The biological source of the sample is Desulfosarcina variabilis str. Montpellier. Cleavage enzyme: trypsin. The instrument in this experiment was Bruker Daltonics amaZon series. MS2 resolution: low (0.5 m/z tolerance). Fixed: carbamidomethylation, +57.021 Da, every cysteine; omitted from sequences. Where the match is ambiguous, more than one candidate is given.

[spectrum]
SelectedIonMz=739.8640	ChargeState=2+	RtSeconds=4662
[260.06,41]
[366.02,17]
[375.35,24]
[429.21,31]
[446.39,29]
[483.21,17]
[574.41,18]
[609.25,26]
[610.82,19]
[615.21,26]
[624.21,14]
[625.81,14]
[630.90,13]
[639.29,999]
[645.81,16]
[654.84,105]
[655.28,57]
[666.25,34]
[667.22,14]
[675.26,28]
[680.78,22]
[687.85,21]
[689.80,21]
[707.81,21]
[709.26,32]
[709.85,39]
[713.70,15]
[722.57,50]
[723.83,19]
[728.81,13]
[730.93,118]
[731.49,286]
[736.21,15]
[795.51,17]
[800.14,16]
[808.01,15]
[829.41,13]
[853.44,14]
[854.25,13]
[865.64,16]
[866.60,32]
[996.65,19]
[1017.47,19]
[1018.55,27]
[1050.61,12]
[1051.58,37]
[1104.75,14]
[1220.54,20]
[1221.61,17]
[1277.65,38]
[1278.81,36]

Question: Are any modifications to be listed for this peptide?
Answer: No, none.

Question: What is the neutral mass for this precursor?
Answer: The expression (m/z − 1.00728) × 2 evaluates to 1477.713 Da.

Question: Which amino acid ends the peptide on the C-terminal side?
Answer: It is lysine (K).

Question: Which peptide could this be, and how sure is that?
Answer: TTPEGQANAYADLK
Certainty: 0.99

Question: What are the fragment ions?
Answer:
260.06,y(2)+
375.35,y(3)+
446.39,y(4)+
609.25,y(5)+
639.29,y(12)++
730.93,precursor-H2O++

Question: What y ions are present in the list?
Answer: y2, y3, y4, y5 and y12.

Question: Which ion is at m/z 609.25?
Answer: At m/z 609.25 the ion is y(5)+, which denotes the last 5 residues (YADLK), charge 1+.

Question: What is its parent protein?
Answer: AprB (aprB, A6YCU6), residues 71 to 84 (shared; other genes: 2).

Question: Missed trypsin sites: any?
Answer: None.